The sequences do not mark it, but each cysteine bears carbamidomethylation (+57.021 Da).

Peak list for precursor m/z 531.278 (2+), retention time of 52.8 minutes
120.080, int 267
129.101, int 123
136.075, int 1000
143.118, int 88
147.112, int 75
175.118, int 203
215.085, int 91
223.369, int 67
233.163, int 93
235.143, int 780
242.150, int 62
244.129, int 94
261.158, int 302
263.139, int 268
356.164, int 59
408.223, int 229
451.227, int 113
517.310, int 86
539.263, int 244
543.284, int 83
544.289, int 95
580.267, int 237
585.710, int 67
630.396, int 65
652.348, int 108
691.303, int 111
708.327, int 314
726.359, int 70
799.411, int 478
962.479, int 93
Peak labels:
y1 +K	147.112
y2 +N	261.158
y3 +F	408.223
y4 +M	539.263
y5 +L	652.348
y6 +F	799.411
y7 +Y	962.479
b2 +VY	263.139
y1-18	129.101
y2-17	244.129
a2	235.143
imm. F	120.080
imm. Y	136.075
Putative peptide: VYFLMFNK (99%)
Mods: none
Intensity explained: 68%
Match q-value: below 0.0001
Protein match: Cytochrome-b5 reductase (CELE_Y52B11A.3, A0A7R9SUJ3)
Protein positions: 427-434
Species: Caenorhabditis elegans
Neutral mass: 1060.541 Da

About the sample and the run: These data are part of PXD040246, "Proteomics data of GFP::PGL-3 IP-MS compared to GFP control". Taxonomy: Caenorhabditis elegans. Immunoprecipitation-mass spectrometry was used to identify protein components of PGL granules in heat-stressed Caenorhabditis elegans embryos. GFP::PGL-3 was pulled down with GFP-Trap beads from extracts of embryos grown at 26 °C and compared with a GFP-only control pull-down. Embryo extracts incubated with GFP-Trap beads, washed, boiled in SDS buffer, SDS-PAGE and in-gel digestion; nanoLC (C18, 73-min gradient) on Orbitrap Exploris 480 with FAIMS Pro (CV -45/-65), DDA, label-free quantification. Experimental condition: material: embryos; treatment: heat stress (26 °C); extract: GFP-Trap immunoprecipitation. The protease used was trypsin. Instrument: Orbitrap Exploris 480; fragmentation: HCD.